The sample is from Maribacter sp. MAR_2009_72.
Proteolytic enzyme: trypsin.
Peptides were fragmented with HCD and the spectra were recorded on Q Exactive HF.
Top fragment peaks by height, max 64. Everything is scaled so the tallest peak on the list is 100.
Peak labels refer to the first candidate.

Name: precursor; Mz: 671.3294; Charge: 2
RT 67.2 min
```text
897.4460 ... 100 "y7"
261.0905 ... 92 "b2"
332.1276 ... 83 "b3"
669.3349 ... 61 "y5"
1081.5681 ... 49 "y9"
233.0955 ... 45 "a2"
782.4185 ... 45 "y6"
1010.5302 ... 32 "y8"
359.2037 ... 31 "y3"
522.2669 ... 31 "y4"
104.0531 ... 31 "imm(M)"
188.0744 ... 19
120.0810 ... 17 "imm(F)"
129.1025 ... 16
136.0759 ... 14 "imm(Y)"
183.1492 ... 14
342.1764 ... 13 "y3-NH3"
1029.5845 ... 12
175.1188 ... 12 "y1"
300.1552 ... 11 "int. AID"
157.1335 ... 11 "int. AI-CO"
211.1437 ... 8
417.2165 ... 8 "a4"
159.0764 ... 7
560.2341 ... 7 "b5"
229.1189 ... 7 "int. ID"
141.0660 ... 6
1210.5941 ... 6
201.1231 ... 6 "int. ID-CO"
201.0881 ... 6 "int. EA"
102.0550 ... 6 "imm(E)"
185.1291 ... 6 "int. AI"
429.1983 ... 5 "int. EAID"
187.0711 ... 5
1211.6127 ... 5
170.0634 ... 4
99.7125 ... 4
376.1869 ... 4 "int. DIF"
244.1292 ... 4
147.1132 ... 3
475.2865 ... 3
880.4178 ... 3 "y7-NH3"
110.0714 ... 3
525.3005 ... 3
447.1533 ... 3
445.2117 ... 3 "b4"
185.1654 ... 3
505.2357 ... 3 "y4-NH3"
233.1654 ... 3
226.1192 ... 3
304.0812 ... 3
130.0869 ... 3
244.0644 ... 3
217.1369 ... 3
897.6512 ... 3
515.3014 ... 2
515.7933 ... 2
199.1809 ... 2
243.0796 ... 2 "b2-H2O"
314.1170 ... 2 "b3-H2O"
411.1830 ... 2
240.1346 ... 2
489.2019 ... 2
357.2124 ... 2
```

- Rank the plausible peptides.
  1. MEAIDIFYPSR 99%

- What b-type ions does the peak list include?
  b2, b3, b4 and b5.

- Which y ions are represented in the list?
  y1, y3, y4, y5, y6, y7, y8 and y9.

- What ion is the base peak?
  m/z: 897.4460 | Ion: y7 | Description: the last 7 residues (DIFYPSR), charge 1+

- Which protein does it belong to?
  Signal recognition particle protein (ffh, A0A223V238, Maribacter cobaltidurans), residues 278 to 288.